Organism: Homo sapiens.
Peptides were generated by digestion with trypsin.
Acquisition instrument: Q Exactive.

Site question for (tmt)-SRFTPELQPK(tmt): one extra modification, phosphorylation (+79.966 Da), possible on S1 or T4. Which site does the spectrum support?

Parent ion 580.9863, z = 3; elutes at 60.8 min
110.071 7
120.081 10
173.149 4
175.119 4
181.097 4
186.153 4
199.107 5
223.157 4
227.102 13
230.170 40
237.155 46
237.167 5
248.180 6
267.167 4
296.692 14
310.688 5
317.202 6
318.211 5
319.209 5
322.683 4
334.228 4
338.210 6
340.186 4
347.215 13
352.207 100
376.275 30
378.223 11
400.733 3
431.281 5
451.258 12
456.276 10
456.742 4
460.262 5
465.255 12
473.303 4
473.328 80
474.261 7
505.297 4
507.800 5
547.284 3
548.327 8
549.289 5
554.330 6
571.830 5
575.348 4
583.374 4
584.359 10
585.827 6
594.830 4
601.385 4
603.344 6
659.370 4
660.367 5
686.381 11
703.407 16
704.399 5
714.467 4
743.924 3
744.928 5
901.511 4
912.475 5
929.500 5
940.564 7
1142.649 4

Answer: T4 ((tmt)-SRFT(ph)PELQPK(tmt)). The signal assigned to b2++ at 237.155, b3++ at 310.688 and b1 at 317.202 is compatible with T4 and not with S1.

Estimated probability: 0.99
Marked peaks: immonium F at 120.08; internal PE-CO at 199.11; internal PE at 227.10; tag ion at 230.17; b2++ at 237.16; y2++ at 237.17; b3++ at 310.69; b1 at 317.20; internal PEL at 340.19; b4-H3PO4++ at 352.21; y1 at 376.28; b5-H3PO4++ at 400.73; b2-NH3 at 456.28; b6-H3PO4++ at 465.26; b2 at 473.30; y2 at 473.33; prec-H3PO4+++ at 548.33; y3-H2O at 583.37; y3-NH3 at 584.36; b8-H3PO4++ at 585.83; y3 at 601.39; b3-NH3 at 603.34; b4-H3PO4 at 703.41; y4 at 714.47; b6-H3PO4 at 929.50; y6 at 940.56